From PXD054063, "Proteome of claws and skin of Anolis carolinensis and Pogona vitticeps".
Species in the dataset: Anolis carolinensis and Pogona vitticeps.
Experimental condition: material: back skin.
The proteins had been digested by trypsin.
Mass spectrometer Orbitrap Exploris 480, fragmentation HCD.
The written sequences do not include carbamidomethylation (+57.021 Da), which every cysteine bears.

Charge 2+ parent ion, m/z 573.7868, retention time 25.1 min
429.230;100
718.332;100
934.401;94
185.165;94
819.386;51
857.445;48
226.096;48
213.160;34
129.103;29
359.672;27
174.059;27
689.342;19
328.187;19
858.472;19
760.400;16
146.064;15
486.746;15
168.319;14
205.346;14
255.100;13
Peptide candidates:
- VLDTPSACQR (probable, 90%)
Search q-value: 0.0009; Organism: Pogona vitticeps; Residues whose order the peaks leave open: V1-L2, P5-R10
Matched peaks:
  185.165 a2
  213.160 b2
  328.187 b3
  359.672 y6 2+
  429.230 b4
  718.332 y6
  819.386 y7
  934.401 y8